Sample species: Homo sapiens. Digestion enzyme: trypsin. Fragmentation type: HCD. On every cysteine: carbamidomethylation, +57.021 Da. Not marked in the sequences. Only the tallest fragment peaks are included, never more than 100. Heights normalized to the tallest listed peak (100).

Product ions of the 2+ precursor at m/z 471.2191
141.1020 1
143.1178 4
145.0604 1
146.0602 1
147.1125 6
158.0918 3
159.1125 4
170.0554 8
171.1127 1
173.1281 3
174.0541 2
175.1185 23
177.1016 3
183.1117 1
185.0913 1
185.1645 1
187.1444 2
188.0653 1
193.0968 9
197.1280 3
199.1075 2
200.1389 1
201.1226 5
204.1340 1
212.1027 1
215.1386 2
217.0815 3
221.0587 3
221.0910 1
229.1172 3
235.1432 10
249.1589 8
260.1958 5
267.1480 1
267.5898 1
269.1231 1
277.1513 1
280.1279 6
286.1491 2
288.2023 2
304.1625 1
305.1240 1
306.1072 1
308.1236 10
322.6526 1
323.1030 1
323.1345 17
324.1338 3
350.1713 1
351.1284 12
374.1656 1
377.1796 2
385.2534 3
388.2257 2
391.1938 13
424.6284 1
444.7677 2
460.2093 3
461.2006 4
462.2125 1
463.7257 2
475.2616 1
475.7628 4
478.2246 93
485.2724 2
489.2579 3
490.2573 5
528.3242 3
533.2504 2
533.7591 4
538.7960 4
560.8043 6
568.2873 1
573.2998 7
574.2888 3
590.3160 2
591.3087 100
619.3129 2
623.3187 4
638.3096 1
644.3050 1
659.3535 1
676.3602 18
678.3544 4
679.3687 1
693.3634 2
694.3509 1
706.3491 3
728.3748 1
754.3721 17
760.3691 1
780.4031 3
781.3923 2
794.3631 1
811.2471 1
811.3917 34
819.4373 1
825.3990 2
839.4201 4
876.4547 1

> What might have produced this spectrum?
(carb)-SGYLSSER 99%

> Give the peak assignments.
591.3087  y5
478.2246  y4
811.3917  y7
175.1185  y1
754.3721  y6
323.1345  a3
391.1938  y3
351.1284  b3
193.0968  internal GY-CO
170.0554  b2-H2O
573.2998  y5-H2O
201.1226  internal LS
461.2006  y4-NH3
217.0815  internal SE
158.0918  y1-NH3
460.2093  y4-H2O
173.1281  internal LS-CO
286.1491  y2-H2O
183.1117  internal LS-H2O
221.0910  internal GY
462.2125  precursor-H2O²⁺
188.0653  b2
304.1625  y2
794.3631  y7-NH3
374.1656  y3-NH3
Probable second peptide in the scan: VYSVLSDR [z=2] - b3 350.1713, y3 377.1796, y4 490.2573, y6 676.3602, y7 839.4201